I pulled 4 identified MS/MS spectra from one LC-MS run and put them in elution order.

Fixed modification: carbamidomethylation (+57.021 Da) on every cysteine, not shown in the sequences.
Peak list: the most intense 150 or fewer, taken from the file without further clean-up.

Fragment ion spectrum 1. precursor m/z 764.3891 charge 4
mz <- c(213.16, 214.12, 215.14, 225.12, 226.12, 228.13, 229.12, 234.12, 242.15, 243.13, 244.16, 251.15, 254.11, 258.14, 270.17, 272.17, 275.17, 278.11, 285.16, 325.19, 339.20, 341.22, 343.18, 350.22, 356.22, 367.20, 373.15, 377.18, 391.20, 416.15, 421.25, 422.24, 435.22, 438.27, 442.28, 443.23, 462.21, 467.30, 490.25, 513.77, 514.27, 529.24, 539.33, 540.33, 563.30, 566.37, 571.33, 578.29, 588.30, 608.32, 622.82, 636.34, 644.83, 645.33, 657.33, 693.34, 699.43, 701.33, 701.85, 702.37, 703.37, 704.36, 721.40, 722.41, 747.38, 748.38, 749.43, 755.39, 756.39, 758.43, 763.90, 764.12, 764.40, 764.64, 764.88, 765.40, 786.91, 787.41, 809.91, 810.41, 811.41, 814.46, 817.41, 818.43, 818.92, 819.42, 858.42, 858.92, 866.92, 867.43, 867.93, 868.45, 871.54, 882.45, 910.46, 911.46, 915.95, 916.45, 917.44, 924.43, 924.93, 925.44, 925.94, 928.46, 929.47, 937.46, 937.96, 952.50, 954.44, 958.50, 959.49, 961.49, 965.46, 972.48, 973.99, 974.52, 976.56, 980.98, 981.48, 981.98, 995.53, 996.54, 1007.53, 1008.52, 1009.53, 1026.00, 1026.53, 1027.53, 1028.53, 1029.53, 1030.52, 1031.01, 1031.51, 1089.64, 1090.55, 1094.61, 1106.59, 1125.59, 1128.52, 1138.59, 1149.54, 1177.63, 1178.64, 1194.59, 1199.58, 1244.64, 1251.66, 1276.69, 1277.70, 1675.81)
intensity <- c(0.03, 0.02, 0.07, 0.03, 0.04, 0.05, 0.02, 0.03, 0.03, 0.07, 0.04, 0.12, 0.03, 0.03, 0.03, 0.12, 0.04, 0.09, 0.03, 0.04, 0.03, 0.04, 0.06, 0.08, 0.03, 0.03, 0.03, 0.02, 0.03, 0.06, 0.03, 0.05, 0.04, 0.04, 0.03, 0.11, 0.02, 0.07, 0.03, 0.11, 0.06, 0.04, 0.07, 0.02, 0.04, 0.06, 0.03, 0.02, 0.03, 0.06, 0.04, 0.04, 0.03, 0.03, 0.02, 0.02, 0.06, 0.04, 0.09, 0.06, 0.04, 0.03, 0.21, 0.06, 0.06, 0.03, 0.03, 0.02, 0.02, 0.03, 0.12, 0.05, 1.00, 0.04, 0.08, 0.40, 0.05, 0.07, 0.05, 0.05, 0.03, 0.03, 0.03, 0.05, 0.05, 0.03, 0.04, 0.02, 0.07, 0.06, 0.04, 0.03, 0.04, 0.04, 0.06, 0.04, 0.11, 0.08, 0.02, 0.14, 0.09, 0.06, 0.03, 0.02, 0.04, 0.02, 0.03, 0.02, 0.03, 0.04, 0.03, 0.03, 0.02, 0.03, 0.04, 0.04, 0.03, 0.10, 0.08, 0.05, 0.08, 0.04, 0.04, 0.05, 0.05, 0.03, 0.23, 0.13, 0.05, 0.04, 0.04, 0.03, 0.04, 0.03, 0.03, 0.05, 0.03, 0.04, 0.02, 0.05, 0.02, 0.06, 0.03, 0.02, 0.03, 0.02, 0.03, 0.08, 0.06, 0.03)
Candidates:
  (+43.01)-GEWIKPGAIVIDCGINYVPDDKKPNGR: very high
Chemical formula: C135H212N38O41S
Precursor neutral mass: 3053.527 Da
Residues whose order the peaks leave open: G1-W3, P6-G7, G14-I15, P24-R27
Interpreted peaks:
- 443.23: y4
- 571.33: y5 +K
- 699.43: y6 +K
- 350.22: y6^2
- 814.46: y7 +D
- 929.47: y8 +D
- 1026.53: y9 +P
- 513.77: y9^2
- 1125.59: y10 +V
- 563.30: y10^2
- 644.83: y11^2 +Y
- 701.85: y12^2 +N
- 786.91: y14^2 +GI
- 866.92: y15^2 +C
- 578.29: y15^3
- 924.43: y16^2 +D
- 980.98: y17^2 +I
- 1030.52: y18^2 +V
- 416.15: b3 +(+43.01)-GEW
- 529.24: b4 +I
- 657.33: b5 +K
- 811.41: b7 +PG
- 882.45: b8 +A
- 995.53: b9 +I
- 1094.61: b10 +V
- 965.46: b17^2
- 1008.52: y9-H2O
- 693.34: y12-NH3^2
- 858.42: y15-NH3^2
- 972.48: y17-NH3^2
- 226.12: internal PGA
- 242.15: internal GAI
- 285.16: internal GIN
- 339.20: internal PGAI
- 341.22: internal GAIV
- 377.18: internal NYV
- 391.20: internal INY
- 514.27: y9^2 M+1
- 645.33: y11^2 M+1
- 787.41: y14^2 M+1
- 858.92: y15-NH3^2 M+1
- 867.43: y15^2 M+1
- 867.93: y15^2 M+2
- 924.93: y16^2 M+1
- 925.44: y16^2 M+2
- 925.94: y16^2 M+3
- 981.48: y17^2 M+1
- 981.98: y17^2 M+2
- 996.54: b9 M+1
- 1009.53: y9-H2O M+1
- 1027.53: y9 M+1
- 1028.53: y9 M+2
- 1029.53: y9 M+3

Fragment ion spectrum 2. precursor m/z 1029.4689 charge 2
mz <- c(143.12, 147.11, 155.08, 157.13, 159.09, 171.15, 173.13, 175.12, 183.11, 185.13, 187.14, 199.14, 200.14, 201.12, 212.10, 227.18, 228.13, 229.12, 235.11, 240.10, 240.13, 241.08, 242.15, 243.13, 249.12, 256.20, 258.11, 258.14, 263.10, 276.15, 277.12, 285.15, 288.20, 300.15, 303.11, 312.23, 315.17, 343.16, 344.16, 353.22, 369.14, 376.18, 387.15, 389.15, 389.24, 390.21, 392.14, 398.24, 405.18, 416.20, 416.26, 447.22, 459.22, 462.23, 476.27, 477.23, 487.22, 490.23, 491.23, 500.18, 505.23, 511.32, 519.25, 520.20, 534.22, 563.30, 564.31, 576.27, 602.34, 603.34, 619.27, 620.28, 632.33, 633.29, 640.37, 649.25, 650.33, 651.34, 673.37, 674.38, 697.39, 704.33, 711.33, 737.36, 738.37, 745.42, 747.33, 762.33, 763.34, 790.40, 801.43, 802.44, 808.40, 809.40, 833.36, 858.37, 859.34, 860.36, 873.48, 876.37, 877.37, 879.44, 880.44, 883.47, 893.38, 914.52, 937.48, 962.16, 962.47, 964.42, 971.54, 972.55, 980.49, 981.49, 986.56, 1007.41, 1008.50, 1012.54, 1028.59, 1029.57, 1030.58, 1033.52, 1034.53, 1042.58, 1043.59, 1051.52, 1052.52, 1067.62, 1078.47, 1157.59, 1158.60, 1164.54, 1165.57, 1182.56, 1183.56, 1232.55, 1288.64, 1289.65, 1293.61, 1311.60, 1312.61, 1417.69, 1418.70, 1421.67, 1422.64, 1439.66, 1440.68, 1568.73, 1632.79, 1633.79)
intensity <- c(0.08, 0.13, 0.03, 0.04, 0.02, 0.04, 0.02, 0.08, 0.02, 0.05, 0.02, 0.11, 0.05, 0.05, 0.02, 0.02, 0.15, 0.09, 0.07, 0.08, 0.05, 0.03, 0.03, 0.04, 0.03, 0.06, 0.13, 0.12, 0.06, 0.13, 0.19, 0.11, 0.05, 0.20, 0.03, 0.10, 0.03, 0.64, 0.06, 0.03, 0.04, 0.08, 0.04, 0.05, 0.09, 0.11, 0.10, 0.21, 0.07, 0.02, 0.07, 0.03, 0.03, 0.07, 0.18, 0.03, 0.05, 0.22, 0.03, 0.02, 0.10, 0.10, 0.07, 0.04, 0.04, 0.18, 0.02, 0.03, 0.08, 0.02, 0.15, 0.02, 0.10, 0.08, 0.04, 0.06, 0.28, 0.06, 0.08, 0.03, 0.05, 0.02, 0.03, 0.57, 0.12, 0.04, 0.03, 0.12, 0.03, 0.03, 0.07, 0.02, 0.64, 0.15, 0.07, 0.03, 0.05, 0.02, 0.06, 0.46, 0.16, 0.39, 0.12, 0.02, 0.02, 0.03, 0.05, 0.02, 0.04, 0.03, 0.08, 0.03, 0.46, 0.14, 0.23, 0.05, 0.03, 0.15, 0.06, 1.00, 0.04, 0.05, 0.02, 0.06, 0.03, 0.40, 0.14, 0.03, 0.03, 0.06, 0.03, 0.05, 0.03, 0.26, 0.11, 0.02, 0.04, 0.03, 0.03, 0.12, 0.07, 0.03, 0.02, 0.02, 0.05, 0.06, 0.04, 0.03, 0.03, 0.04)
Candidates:
  (+43.01)-ALDFEQEMATAASSSSLEK: very high
Chemical formula: C85H136N22O35S
Precursor neutral mass: 2056.923 Da
Residues whose order the peaks leave open: A1-L2
Interpreted peaks:
- 147.11: y1 +K
- 276.15: y2 +E
- 389.24: y3 +L
- 476.27: y4 +S
- 563.30: y5 +S
- 650.33: y6 +S
- 737.36: y7 +S
- 808.40: y8 +A
- 879.44: y9 +A
- 980.49: y10 +T
- 1051.52: y11 +A
- 1182.56: y12 +M
- 1311.60: y13 +E
- 1439.66: y14 +Q
- 228.13: b2 +(+43.01)-AL
- 343.16: b3 +D
- 490.23: b4 +F
- 619.27: b5 +E
- 747.33: b6 +Q
- 876.37: b7 +E
- 1007.41: b8 +M
- 258.14: y2-H2O
- 790.40: y8-H2O
- 962.47: y10-H2O
- 1033.52: y11-H2O
- 1164.54: y12-H2O
- 1422.64: y14-NH3
- 711.33: y14-H2O^2
- 858.37: b7-H2O
- 859.34: b7-NH3
- 200.14: a2
- 315.17: a3
- 462.23: a4
- 173.13: internal SL-CO
- 183.11: internal SL-H2O
- 201.12: internal SL
- 229.12: internal LD
- 235.11: internal DF-CO
- 240.10: internal EQ-H2O
- 243.13: internal LE
- 249.12: internal FE-CO
- 258.11: internal EQ
- 263.10: internal DF
- 277.12: internal FE
- 369.14: internal EQE-H2O
- 376.18: internal LDF
- 387.15: internal EQE
- 389.15: internal QEM
- 392.14: internal DFE
- 405.18: internal FEQ
- 505.23: internal LDFE
- 520.20: internal DFEQ
- 534.22: internal FEQE
- 344.16: b3 M+1
- 491.23: b4 M+1
- 564.31: y5 M+1
- 651.34: y6 M+1
- 738.37: y7 M+1
- 809.40: y8 M+1
- 877.37: b7 M+1
- 880.44: y9 M+1
- 981.49: y10 M+1
- 1034.53: y11-H2O M+1
- 1052.52: y11 M+1
- 1183.56: y12 M+1
- 1312.61: y13 M+1

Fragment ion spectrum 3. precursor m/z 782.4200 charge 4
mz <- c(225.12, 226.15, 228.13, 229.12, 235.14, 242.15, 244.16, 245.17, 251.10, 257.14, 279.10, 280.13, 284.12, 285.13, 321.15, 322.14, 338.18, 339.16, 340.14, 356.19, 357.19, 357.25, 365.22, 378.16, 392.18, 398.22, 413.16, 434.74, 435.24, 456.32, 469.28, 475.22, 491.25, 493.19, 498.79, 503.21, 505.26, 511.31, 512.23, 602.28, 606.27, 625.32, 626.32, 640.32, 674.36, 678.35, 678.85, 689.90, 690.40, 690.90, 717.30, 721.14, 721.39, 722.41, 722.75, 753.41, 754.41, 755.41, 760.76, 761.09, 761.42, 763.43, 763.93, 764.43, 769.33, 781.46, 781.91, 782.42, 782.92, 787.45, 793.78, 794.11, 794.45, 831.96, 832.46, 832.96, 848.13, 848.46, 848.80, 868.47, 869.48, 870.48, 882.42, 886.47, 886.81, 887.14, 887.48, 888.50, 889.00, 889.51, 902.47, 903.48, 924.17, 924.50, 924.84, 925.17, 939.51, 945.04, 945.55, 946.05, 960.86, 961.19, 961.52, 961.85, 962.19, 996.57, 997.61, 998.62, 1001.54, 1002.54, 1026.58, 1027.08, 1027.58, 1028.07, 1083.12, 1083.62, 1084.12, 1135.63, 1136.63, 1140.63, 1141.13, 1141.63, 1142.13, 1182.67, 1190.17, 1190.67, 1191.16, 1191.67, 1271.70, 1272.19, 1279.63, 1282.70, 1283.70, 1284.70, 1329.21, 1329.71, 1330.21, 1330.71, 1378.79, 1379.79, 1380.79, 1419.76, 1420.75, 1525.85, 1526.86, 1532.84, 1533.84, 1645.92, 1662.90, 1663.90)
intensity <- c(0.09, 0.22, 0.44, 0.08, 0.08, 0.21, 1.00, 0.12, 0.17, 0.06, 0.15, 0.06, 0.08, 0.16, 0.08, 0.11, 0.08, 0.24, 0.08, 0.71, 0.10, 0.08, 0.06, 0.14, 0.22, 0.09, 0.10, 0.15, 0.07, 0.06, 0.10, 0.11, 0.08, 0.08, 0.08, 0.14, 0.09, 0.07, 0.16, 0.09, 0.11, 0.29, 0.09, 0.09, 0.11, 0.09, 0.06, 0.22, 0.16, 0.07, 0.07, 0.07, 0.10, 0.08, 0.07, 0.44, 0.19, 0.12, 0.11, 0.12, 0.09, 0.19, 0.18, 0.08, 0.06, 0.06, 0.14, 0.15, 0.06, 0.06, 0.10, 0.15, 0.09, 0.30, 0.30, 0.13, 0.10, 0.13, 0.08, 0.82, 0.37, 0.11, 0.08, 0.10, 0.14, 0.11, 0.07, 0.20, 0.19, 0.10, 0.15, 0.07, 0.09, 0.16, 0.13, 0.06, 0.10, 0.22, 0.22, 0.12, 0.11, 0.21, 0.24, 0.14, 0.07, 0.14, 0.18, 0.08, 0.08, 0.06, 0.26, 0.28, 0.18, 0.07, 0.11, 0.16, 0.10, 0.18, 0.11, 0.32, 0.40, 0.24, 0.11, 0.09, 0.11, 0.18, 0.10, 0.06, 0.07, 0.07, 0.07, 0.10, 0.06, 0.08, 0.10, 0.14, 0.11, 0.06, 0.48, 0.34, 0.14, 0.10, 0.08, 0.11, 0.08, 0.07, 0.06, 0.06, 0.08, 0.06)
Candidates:
  NLQLDYVDLYLIHFPVSVKPGEEVIPK via the M+1 peak: high
Chemical formula: C148H229N33O41
Precursor neutral mass: 3125.651 Da (M+1 peak)
Residues whose order the peaks leave open: N1-L2, P15-V16, S17-V18, P20-E23, P26-K27
Interpreted peaks:
- 244.16: y2 +PK
- 357.25: y3 +I
- 456.32: y4 +V
- 868.47: y8
- 434.74: y8^2
- 996.57: y9 +K
- 498.79: y9^2
- 1182.67: y11 +SV
- 1378.79: y13 +PV
- 689.90: y13^2
- 1525.85: y14 +F
- 763.43: y14^2
- 831.96: y15^2 +H
- 888.50: y16^2 +I
- 945.04: y17^2 +L
- 1026.58: y18^2 +Y
- 1083.12: y19^2 +L
- 722.41: y19^3
- 1140.63: y20^2 +D
- 760.76: y20^3
- 1190.17: y21^2 +V
- 793.78: y21^3
- 1271.70: y22^2 +Y
- 848.13: y22^3
- 1329.21: y23^2 +D
- 886.47: y23^3
- 924.17: y24^3 +L
- 228.13: b2 +NL
- 356.19: b3 +Q
- 469.28: b4 +L
- 753.41: b19^3
- 226.15: y2-H2O
- 338.18: b3-H2O
- 339.16: b3-NH3
- 229.12: internal LD
- 242.15: internal LQ
- 251.10: internal DY-CO
- 257.14: internal HF-CO
- 279.10: internal DY
- 284.12: internal PGE
- 285.13: internal HF
- 378.16: internal DYV
- 392.18: internal LDY
- 398.22: internal IHF
- 413.16: internal PGEE
- 491.25: internal LDYV
- 493.19: internal DYVD
- 505.26: internal DLYL
- 512.23: internal PGEEV
- 625.32: internal PGEEVI
- 245.17: y2 M+1
- 435.24: y8^2 M+1
- 626.32: internal PGEEVI M+1
- 690.40: y13^2 M+1
- 690.90: y13^2 M+2
- 722.75: y19^3 M+1
- 761.09: y20^3 M+1
- 761.42: y20^3 M+2
- 763.93: y14^2 M+1
- 764.43: y14^2 M+2
- 794.11: y21^3 M+1
- 794.45: y21^3 M+2
- 832.46: y15^2 M+1
- 832.96: y15^2 M+2
- 848.46: y22^3 M+1
- 848.80: y22^3 M+2
- 869.48: y8 M+1
- 870.48: y8 M+2
- 886.81: y23^3 M+1
- 887.14: y23^3 M+2
- 887.48: y23^3 M+3
- 889.00: y16^2 M+1
- 889.51: y16^2 M+2
- 924.50: y24^3 M+1
- 924.84: y24^3 M+2
- 925.17: y24^3 M+3
- 945.55: y17^2 M+1
- 946.05: y17^2 M+2
- 1027.08: y18^2 M+1
- 1027.58: y18^2 M+2
- 1028.07: y18^2 M+3
- 1083.62: y19^2 M+1
- 1084.12: y19^2 M+2
- 1141.13: y20^2 M+1
- 1141.63: y20^2 M+2
- 1142.13: y20^2 M+3
- 1190.67: y21^2 M+1
- 1191.16: y21^2 M+2
- 1191.67: y21^2 M+3
- 1272.19: y22^2 M+1
- 1329.71: y23^2 M+1
- 1330.21: y23^2 M+2
- 1330.71: y23^2 M+3
- 1379.79: y13 M+1
- 1380.79: y13 M+2
- 1526.86: y14 M+1

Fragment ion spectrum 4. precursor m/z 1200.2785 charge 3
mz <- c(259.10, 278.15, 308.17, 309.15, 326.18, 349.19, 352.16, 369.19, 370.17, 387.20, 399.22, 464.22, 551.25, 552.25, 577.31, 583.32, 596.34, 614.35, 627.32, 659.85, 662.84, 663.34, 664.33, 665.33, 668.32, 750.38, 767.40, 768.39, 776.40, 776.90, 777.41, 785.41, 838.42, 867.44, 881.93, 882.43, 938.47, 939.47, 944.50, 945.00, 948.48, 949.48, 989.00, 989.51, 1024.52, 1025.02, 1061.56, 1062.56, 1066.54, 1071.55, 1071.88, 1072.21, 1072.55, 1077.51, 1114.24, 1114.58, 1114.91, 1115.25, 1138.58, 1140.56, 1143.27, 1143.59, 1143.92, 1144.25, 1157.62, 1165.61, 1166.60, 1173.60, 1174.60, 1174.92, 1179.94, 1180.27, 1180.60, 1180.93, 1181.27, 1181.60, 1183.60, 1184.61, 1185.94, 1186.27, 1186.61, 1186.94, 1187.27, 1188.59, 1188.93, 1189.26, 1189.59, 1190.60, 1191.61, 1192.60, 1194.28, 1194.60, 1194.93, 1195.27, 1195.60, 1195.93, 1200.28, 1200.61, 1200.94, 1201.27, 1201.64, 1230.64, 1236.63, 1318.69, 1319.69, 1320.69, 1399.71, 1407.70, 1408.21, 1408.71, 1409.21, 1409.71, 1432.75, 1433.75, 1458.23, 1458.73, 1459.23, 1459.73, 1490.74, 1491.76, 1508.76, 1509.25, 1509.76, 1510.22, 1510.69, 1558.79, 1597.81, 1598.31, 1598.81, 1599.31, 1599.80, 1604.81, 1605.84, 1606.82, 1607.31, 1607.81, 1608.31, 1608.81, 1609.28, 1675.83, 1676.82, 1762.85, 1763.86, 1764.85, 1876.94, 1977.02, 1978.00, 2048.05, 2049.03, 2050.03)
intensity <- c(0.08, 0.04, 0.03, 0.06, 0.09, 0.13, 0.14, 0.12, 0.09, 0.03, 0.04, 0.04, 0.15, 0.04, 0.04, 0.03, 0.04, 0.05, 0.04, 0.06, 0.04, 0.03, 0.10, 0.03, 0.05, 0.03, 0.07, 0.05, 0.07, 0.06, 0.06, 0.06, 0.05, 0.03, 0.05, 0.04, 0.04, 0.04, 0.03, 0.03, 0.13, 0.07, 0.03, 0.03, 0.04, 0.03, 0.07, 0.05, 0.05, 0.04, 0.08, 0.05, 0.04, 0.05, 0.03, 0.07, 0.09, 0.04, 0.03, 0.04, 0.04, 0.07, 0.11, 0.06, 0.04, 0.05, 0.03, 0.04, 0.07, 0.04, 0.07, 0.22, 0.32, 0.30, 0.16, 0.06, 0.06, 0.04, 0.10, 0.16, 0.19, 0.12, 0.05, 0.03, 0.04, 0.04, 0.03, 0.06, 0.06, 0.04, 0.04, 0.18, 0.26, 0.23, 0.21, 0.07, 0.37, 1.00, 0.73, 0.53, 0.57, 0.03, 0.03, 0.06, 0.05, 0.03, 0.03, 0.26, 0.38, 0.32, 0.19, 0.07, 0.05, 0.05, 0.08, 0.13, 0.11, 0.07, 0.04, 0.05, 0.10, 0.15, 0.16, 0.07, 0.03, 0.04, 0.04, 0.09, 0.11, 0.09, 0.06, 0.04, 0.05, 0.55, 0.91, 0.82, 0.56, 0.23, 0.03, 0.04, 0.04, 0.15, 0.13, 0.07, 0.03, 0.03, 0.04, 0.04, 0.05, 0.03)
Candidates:
  (+43.01)-QSKPVTTPEEIAQVATISANGDKEIGNIISDAMK: very high
Chemical formula: C152H256N42O56S
Precursor neutral mass: 3597.814 Da
Residues whose order the peaks leave open: Q1-S2, P4-V5, P8-E10, Q13-V14, G21-D22, G26-I28, M33-K34
Interpreted peaks:
- 278.15: y2 +MK
- 349.19: y3 +A
- 464.22: y4 +D
- 551.25: y5 +S
- 664.33: y6 +I
- 948.48: y9 +GNI
- 1061.56: y10 +I
- 1190.60: y11 +E
- 1318.69: y12 +K
- 659.85: y12^2
- 1490.74: y14 +GD
- 1604.81: y15 +N
- 1675.83: y16 +A
- 838.42: y16^2
- 1762.85: y17 +S
- 881.93: y17^2
- 938.47: y18^2 +I
- 989.00: y19^2 +T
- 2048.05: y20 +A
- 1024.52: y20^2
- 1173.60: y23^2 +AQV
- 1407.70: y27^2
- 1458.23: y28^2 +T
- 1508.76: y29^2 +T
- 1606.82: y31^2 +PV
- 1071.55: y31^3
- 1114.24: y32^3 +K
- 259.10: b2 +(+43.01)-QS
- 387.20: b3 +K
- 583.32: b5 +PV
- 785.41: b7 +TT
- 1140.56: b10 +PEE
- 627.32: b11^2 +I
- 662.84: b12^2 +A
- 776.40: b14^2 +QV
- 1597.81: y31-H2O^2
- 1598.31: y31-NH3^2
- 369.19: b3-H2O
- 370.17: b3-NH3
- 767.40: b7-H2O
- 768.39: b7-NH3
- 1978.00: b19-NH3
- 1194.28: parent-H2O^3
- 1194.60: parent-NH3^3
- 1200.28: parent^3
- 399.22: internal PVTT
- 668.32: internal PEEIAQ
- 552.25: y5 M+1
- 663.34: b12^2 M+1
- 665.33: y6 M+1
- 776.90: b14^2 M+1
- 882.43: y17^2 M+1
- 949.48: y9 M+1
- 989.51: y19^2 M+1
- 1025.02: y20^2 M+1
- 1062.56: y10 M+1
- 1071.88: y31^3 M+1
- 1072.21: y31^3 M+2
- 1072.55: y31^3 M+3
- 1114.58: y32^3 M+1
- 1114.91: y32^3 M+2
- 1115.25: y32^3 M+3
- 1191.61: y11 M+1
- 1192.60: y11 M+2
- 1194.93: parent-NH3^3 M+1
- 1195.27: parent-NH3^3 M+2
- 1195.60: parent-NH3^3 M+3
- 1200.61: parent^3 M+1
- 1200.94: parent^3 M+2
- 1201.27: parent^3 M+3
- 1319.69: y12 M+1
- 1320.69: y12 M+2
- 1408.21: y27^2 M+1
- 1408.71: y27^2 M+2
- 1409.21: y27^2 M+3
- 1458.73: y28^2 M+1
- 1459.23: y28^2 M+2
- 1459.73: y28^2 M+3
- 1491.76: y14 M+1
- 1509.25: y29^2 M+1
- 1509.76: y29^2 M+2
- 1598.81: y31-NH3^2 M+1
- 1599.31: y31-NH3^2 M+2
- 1599.80: y31-NH3^2 M+3
- 1607.31: y31^2 M+1
- 1607.81: y31^2 M+2
- 1608.31: y31^2 M+3
- 1676.82: y16 M+1
- 1763.86: y17 M+1
- 1764.85: y17 M+2
- 2049.03: y20 M+1
- 2050.03: y20 M+2

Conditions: The sample was prepared from Homo sapiens. Fragmented using HCD.